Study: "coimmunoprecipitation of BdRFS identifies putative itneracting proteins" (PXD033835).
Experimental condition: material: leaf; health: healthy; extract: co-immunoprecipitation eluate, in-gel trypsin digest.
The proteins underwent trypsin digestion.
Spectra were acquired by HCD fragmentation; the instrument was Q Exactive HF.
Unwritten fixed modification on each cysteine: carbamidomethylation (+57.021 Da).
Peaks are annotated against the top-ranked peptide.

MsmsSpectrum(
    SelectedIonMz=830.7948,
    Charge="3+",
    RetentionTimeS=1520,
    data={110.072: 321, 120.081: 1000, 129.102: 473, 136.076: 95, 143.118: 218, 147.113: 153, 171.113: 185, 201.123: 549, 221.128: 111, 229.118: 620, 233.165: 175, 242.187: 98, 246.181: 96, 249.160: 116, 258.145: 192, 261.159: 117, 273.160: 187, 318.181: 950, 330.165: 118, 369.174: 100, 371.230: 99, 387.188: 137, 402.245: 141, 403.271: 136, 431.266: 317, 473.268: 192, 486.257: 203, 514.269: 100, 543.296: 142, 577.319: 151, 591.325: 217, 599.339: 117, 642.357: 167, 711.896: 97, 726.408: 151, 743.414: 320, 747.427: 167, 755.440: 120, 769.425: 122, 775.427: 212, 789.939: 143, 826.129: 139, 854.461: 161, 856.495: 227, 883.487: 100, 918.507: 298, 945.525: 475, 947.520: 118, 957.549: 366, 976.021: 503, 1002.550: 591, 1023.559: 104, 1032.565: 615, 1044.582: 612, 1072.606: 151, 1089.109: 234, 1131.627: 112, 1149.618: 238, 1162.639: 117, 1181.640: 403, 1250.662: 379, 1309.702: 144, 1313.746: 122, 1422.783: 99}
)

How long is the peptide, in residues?
24 amino acid residues.

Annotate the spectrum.
120.081 [imm F], 129.102 [y(1)-H2O], 147.113 [y(1)], 201.123 [a(2)], 229.118 [b(2)], 246.181 [y(2)], 258.145 [int. TGV], 330.165 [b(3)], 369.174 [b(4)-H2O], 371.230 [int. TGVI], 387.188 [b(4)], 473.268 [y(9) 2+], 486.257 [b(5)], 514.269 [int. PGM[+15.9949]IV], 577.319 [y(5)], 599.339 [b(6)], 747.427 [y(7)], 945.525 [y(9)], 1002.550 [y(10)], 1131.627 [y(22) 2+], 1149.618 [y(11)], 1250.662 [y(12)]

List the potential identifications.
VETGVIKPGM[+15.9949]IVTFGPTGLTTEVK (almost certain)

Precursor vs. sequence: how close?
Theoretical m/z 830.7890; mass error +7.0 ppm.

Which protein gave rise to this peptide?
Elongation factor 1-alpha (LOC104581282, I1GMP2), residues 255 to 278.

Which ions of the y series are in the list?
y1, y2, y5, y7, y9, y10, y11, y12 and y22.

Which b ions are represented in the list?
b2, b3, b4, b5 and b6.